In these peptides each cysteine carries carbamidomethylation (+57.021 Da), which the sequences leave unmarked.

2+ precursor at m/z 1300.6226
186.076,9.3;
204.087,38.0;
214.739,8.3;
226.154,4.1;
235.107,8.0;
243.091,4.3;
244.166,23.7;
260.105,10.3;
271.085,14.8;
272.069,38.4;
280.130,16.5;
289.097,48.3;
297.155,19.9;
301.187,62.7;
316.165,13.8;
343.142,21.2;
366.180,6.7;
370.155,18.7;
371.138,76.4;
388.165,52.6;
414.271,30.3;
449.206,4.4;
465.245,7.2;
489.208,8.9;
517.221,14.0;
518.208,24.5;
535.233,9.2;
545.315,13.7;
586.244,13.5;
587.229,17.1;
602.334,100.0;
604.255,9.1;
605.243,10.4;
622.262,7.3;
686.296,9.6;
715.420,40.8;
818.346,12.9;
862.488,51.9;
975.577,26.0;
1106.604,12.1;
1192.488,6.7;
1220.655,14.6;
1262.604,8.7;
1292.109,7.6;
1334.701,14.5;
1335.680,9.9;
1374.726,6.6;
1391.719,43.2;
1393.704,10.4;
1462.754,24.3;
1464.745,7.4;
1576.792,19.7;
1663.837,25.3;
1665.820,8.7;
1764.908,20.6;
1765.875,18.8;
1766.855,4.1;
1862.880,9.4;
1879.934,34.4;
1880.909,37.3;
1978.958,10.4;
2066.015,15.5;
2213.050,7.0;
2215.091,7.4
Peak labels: 226.15 y2-H2O; 235.11 int. FS; 244.17 y2; 260.11 int. CV; 271.09 b2-H2O; 272.07 b2-NH3; 289.10 b2; 301.19 y3; 370.16 b3-H2O; 371.14 b3-NH3; 388.17 b3; 414.27 y4; 449.21 int. FSVD; 517.22 b4-H2O; 518.21 b4-NH3; 535.23 b4; 545.32 y5; 602.33 y6; 604.26 b5-H2O; 605.24 b5-NH3; 622.26 b5; 715.42 y7; 818.35 b7-H2O; 862.49 y8; 975.58 y9; 1106.60 y10; 1192.49 b11-NH3; 1220.66 y11; 1292.11 prec-NH3 2+; 1334.70 y12; 1391.72 y13; 1462.75 y14; 1576.79 y15; 1663.84 y16; 1764.91 y17; 1862.88 y18-NH3; 1879.93 y18; 1978.96 y19; 2066.02 y20; 2213.05 y21
Proposed sequence: QCVFSVDTSNAGNNMLFIGMIGPK - 0.99
Molecular formula: C112H178N30O35S3; Mass error: +2.8 ppm; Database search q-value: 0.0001; Protein match: Uncharacterized protein (DPMN_118122, A0A9D4JN80); Protein positions: 3766-3789; Taxon: Dreissena polymorpha; Order not shown by the fragments: Q1-C2, P23-K24

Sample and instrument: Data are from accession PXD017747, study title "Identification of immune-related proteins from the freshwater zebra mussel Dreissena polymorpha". The analysed material came from Dreissena polymorpha. Proteins were cut into peptides with trypsin. The data come from Q Exactive HF.